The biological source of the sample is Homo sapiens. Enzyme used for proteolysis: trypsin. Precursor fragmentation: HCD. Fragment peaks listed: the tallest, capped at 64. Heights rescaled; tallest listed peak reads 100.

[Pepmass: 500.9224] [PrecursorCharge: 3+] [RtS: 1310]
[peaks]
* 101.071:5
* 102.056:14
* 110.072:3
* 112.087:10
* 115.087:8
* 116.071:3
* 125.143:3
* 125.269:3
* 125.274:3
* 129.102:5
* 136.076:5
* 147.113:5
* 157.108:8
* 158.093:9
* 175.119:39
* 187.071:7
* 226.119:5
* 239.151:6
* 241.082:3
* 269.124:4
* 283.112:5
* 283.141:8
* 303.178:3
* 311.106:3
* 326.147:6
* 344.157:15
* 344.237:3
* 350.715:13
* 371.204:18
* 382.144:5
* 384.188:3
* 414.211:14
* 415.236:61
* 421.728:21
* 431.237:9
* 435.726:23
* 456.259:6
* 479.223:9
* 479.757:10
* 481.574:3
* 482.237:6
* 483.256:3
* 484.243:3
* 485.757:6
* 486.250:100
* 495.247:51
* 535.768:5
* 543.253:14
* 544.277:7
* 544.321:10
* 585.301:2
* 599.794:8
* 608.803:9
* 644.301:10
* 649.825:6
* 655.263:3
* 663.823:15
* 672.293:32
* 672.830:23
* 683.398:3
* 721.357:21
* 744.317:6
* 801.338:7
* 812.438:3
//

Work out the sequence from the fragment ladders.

The uncharged mass of the precursor at m/z 500.9224 (3+) is 1499.745 Da.

y ladder, read from the C-terminal end, beginning with water plus a proton (19.018):
y1 175.119: +156.101 = R
y2 303.178: +128.059 = Q
y3 431.237: +128.059 = Q
y4 544.321: +113.084 = L/I
Delta mass, final y ion to intact peptide (MH+): 956.43 = a gap (residues unknown)

Starting from a proton (1.007), the b series reads from the N-terminus:
b(n) 414.211: +413.204 = a gap (residues unknown)
b(n) 543.253: +129.042 = E
b(n) 672.293: +129.040 = E
b(n) 801.338: +129.045 = E

Between the cleavages of b 801.338 and y 544.321, by the precursor mass: 156.10 = R

Result: {413.204}EEERLQQR, incomplete where a mass is shown. I and L are not distinguished.

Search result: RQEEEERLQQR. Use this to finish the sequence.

413.204: RQE, 413.202 by calculation
Its calculated mass is 1499.744 Da, and the precursor gives 1499.745.

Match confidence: 0.99
Assigned peaks: {"immonium Q": 101.071, "immonium E": 102.056, "immonium R-NH3": 112.087, "y1-H2O": 157.108, "y1-NH3": 158.093, "y1": 175.119, "y2": 303.178, "y5^2": 350.715, "b3": 414.211, "y6^2": 415.236, "y3": 431.237, "b7^2": 479.223, "y7^2": 479.757, "prec-NH3^3": 495.247, "b8^2": 535.768, "b4": 543.253, "y8^2": 544.277, "y4": 544.321, "b9^2": 599.794, "y9^2": 608.803, "a5": 644.301, "b5-NH3": 655.263, "b10^2": 663.823, "b5": 672.293, "y10^2": 672.830, "y5-NH3": 683.398, "b6": 801.338, "y6-NH3": 812.438}